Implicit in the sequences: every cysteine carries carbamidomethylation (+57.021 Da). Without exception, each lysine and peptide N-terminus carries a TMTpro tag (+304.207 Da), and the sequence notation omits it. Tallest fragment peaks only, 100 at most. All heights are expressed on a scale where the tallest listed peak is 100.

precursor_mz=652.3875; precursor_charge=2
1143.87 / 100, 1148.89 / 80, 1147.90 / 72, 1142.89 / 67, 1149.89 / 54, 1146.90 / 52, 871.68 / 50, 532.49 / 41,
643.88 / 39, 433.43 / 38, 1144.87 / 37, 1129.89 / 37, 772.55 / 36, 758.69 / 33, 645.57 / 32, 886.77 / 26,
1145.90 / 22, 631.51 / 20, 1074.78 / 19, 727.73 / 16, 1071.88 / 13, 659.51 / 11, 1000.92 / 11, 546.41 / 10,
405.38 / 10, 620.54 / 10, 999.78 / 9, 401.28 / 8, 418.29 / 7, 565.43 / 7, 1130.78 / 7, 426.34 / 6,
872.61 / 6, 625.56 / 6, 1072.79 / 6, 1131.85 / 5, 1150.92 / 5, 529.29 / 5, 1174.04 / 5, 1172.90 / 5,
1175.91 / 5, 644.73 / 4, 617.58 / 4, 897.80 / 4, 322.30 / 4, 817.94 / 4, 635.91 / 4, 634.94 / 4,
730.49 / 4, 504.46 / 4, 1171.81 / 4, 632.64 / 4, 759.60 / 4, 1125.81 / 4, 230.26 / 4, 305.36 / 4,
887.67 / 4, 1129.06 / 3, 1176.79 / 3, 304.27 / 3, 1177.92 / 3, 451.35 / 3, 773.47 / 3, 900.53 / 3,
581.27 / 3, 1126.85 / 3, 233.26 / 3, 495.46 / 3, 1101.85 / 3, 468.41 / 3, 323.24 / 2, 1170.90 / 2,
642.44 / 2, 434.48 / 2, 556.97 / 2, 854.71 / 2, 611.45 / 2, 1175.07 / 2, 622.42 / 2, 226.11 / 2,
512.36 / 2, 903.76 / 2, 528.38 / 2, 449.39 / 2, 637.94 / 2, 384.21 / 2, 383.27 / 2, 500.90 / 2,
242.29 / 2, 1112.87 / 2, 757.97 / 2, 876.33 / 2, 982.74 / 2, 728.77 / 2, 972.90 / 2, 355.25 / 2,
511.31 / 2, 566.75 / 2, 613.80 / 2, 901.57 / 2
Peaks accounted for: {"y2 +ER": 304.27, "y3 +N": 418.29, "y4 +Q": 546.41, "y5 +L": 659.51, "y6 +L": 772.55, "y7 +V": 871.68, "b1 +Q": 433.43, "b2 +V": 532.49, "b3 +L": 645.57, "b4 +L": 758.69, "b5 +Q": 886.77, "b6 +N": 1000.92, "b7 +E": 1129.89, "y3-NH3": 401.28, "y4-H2O": 528.38, "y5-NH3": 642.44, "y7-NH3": 854.71, "b6-H2O": 982.74, "b7-NH3": 1112.87, "a1": 405.38, "a2": 504.46, "a3": 617.58, "a7": 1101.85, "precursor-H2O(2+)": 643.88, "b1+i": 434.48, "b4+i": 759.60, "y6+i": 773.47, "y7+i": 872.61, "b5+i": 887.67, "b7+i": 1130.78}
Top hit: QVLLQNER [99%]
Modified residues: only the fixed ones; Precursor error: +1.8 ppm; Intensity explained: 37%; Cleavages seen: 7 of 7; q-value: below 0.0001; Neutral mass: 1302.760 Da; Order not shown by the fragments: none

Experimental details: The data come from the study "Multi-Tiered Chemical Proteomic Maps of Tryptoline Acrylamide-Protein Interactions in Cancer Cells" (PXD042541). Sample species: Homo sapiens. Sample details: strain: Ramos; material: cells. The sample was digested using trypsin. How were the ions fragmented? By CID. Fragment m/z values are accurate only to about 0.5.